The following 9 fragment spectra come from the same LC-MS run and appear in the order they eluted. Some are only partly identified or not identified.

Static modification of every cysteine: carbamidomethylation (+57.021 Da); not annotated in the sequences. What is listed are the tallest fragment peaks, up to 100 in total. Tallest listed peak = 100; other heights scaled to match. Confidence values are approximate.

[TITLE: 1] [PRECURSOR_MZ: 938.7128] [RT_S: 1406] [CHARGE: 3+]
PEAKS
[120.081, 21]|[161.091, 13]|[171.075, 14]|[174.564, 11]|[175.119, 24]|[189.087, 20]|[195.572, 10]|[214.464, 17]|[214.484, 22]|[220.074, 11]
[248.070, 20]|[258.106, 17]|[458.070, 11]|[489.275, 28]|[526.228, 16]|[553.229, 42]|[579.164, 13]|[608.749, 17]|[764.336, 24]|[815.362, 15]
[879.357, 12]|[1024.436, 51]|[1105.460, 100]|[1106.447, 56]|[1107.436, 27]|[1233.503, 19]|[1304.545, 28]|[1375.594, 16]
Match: STSCDDTPDGAGGAFAAQPEDCDGEKR, probability 0.90
Theoretical neutral mass: 2813.1141 Da
Fragment assignments: 175.119 = y1+; 489.275 = y4+; 764.336 = y6+; 879.357 = y7+; 1105.460 = y9+; 553.229 = y9++; 1233.503 = y10+; 1304.545 = y11+; 1375.594 = y12+; 1024.436 = y20++; 189.087 = b2+; 608.749 = y10-NH3++; 171.075 = b2-H2O+; 258.106 = b3-H2O+; 161.091 = a2+; 220.074 = int SC-CO; 248.070 = int SC; 120.081 = Imm-F

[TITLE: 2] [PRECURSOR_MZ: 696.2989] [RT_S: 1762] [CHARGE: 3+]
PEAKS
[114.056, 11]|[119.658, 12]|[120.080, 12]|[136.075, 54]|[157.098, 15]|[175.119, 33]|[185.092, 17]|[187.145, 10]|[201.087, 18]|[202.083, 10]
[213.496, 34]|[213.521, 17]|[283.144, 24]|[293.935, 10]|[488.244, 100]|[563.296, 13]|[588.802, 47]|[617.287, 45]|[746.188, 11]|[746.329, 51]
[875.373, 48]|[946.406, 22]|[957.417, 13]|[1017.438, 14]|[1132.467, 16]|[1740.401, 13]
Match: YFDNSQSLDAAEEEPSER, probability 0.90
Theoretical neutral mass: 2085.8763 Da
Fragment assignments: 175.119 = y1+; 488.244 = y4+; 617.287 = y5+; 746.329 = y6+; 875.373 = y7+; 946.406 = y8+; 1017.438 = y9+; 1132.467 = y10+; 283.144 = a2+; 157.098 = int PS-CO; 185.092 = int PS; 201.087 = int AE; 202.083 = int NS; 120.080 = Imm-F; 136.075 = Imm-Y

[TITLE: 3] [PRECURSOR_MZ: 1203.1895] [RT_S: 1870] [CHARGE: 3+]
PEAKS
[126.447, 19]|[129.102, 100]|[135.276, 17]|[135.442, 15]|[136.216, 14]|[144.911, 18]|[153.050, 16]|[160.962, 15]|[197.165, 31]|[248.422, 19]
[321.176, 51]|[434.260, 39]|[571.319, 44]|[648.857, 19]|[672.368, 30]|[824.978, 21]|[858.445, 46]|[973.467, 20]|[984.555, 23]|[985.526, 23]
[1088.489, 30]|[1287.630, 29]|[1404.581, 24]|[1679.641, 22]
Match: KIALESEGRPEEQMESDNCSGGDDDWTHLSSK, probability 0.90
Theoretical neutral mass: 3606.5475 Da
Fragment assignments: 321.176 = y3+; 434.260 = y4+; 571.319 = y5+; 672.368 = y6+; 858.445 = y7+; 973.467 = y8+; 1088.489 = y9+; 1404.581 = y13+; 984.555 = b9+; 129.102 = y1-H2O+

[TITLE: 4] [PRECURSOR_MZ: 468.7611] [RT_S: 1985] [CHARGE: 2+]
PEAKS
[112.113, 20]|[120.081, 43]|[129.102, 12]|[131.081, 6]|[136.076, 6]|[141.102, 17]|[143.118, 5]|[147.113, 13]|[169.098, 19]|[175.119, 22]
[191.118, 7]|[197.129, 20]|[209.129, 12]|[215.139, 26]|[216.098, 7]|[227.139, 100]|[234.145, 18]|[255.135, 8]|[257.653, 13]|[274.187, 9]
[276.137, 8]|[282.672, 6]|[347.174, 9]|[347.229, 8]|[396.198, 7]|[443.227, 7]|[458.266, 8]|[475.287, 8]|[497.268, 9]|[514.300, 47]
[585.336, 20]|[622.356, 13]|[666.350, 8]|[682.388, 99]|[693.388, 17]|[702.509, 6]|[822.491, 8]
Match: DKAQFLSK, probability 0.95
Theoretical neutral mass: 935.5076 Da
Fragment assignments: 147.113 = y1+; 234.145 = y2+; 347.229 = y3+; 622.356 = y5+; 693.388 = y6+; 443.227 = b4+; 129.102 = y1-H2O+; 120.081 = Imm-F

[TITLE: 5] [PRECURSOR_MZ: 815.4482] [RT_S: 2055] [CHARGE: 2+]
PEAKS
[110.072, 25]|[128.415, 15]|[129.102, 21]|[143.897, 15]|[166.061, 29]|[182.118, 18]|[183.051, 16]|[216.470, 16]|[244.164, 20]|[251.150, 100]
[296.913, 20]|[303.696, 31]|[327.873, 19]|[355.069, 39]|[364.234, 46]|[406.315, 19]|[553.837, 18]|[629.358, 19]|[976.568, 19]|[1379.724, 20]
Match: IHLWNSIHGLQSPK, probability 0.90
Theoretical neutral mass: 1628.8787 Da
Fragment assignments: 244.164 = y2+; 629.358 = y6+; 1379.724 = y12+; 251.150 = b2+; 364.234 = b3+; 129.102 = y1-H2O+; 110.072 = Imm-H

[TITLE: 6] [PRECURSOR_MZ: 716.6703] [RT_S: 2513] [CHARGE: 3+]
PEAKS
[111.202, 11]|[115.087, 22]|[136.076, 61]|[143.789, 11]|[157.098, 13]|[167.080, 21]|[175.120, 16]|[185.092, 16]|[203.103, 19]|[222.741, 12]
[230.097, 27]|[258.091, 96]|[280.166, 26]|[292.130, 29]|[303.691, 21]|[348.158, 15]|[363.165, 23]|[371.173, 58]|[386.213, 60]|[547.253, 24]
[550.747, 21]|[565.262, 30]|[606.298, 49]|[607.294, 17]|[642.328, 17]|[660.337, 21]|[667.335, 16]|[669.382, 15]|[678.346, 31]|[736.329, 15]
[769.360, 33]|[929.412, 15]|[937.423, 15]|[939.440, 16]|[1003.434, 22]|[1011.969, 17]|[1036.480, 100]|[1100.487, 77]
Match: TTYQALPCLPSM[+15.9949]YGYPNR, probability 0.99
Theoretical neutral mass: 2146.9816 Da
Fragment assignments: 175.120 = y1+; 386.213 = y3+; 606.298 = y5+; 769.360 = y6+; 1003.434 = y8+; 1100.487 = y9+; 550.747 = y9++; 607.294 = y10++; 203.103 = b2+; 565.262 = b5+; 678.346 = b6+; 1036.480 = y9-CH4SO+; 185.092 = b2-H2O+; 348.158 = b3-H2O+; 547.253 = b5-H2O+; 660.337 = b6-H2O+; 230.097 = int PC-CO; 258.091 = int PC; 292.130 = int YQ; 363.165 = int YQA; 371.173 = int LPC; 136.076 = Imm-Y

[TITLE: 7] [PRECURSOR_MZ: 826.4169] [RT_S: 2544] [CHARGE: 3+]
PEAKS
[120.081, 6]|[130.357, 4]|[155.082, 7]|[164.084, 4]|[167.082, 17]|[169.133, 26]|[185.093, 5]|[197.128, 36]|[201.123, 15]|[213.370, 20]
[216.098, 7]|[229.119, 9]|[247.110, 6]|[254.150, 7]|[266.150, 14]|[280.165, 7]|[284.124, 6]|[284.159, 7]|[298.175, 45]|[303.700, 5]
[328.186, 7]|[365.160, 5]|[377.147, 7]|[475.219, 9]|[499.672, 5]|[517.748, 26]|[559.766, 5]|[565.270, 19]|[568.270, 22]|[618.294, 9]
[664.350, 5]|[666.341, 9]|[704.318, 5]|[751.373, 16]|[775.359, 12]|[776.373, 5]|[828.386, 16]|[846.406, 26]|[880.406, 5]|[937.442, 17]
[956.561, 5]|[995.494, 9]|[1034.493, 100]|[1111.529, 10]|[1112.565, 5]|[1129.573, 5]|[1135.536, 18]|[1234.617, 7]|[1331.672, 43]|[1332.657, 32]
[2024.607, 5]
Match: SPLMCVLKEAWTELGLGM[+15.9949]AQAR, probability 0.35 or SPLM[+15.9949]CVLKEAWTELGLGMAQAR, probability 0.25
Fragment assignments for the leading candidate: 185.093 = b2+; 298.175 = b3+; 1129.573 = b10+; 167.082 = b2-H2O+; 280.165 = b3-H2O+; 1112.565 = b10-NH3+

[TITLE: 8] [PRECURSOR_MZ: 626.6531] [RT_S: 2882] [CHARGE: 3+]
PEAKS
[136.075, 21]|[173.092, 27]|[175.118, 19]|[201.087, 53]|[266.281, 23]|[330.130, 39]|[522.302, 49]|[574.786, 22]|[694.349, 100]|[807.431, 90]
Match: AEEIWQQSVIGDYLAR, probability 0.90
Theoretical neutral mass: 1876.9319 Da
Fragment assignments: 175.118 = y1+; 522.302 = y4+; 694.349 = y6+; 807.431 = y7+; 201.087 = b2+; 330.130 = b3+; 173.092 = a2+; 136.075 = Imm-Y

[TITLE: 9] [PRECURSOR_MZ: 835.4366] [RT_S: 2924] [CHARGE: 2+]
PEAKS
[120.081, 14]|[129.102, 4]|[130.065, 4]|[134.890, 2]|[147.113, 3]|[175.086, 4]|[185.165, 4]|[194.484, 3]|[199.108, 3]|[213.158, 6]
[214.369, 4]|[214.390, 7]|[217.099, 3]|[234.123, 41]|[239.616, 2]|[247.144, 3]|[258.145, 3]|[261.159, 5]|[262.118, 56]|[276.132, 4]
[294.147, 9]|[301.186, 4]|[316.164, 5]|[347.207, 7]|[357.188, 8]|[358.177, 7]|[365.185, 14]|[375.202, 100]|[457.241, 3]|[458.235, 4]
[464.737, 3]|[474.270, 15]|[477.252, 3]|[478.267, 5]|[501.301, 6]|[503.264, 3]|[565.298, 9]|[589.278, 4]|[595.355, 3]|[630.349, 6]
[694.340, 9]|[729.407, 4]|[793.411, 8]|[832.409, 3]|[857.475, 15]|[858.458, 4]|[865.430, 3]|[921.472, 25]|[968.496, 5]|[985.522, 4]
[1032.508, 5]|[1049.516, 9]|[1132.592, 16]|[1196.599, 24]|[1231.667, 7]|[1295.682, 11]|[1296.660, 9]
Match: NFLVFQGAVESIAM[+15.9949]K, probability 0.99
Theoretical neutral mass: 1668.8545 Da
Fragment assignments: 147.113 = y1+; 294.147 = y2+; 365.185 = y3+; 478.267 = y4+; 565.298 = y5+; 694.340 = y6+; 793.411 = y7+; 921.472 = y9+; 1049.516 = y10+; 1196.599 = y11+; 1295.682 = y12+; 262.118 = b2+; 375.202 = b3+; 474.270 = b4+; 129.102 = y1-H2O+; 301.186 = y3-CH4SO+; 501.301 = y5-CH4SO+; 630.349 = y6-CH4SO+; 857.475 = y9-CH4SO+; 1032.508 = y10-NH3+; 1132.592 = y11-CH4SO+; 1231.667 = y12-CH4SO+; 357.188 = b3-H2O+; 358.177 = b3-NH3+; 457.241 = b4-NH3+; 234.123 = a2+; 347.207 = a3+; 185.165 = int LV-CO; 213.158 = int LV; 247.144 = int VF; 261.159 = int FL; 276.132 = int FQ; 120.081 = Imm-F

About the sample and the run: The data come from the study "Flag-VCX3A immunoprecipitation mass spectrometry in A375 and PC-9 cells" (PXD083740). Source organism: Homo sapiens. Nuclear extracts by sequential fractionation, anti-Flag immunoprecipitation with Protein A/G beads, acid elution, trypsin digestion; label-free DDA LC-MS/MS on Q Exactive HF Orbitrap. Sample conditions: material: nuclear extract; genotype: doxycycline-inducible 3xFlag-VCX3A; extract: anti-Flag immunoprecipitate. The peptides come from proteins digested with trypsin. The peptide ions were fragmented by HCD; the mass spectrometer was Q Exactive HF.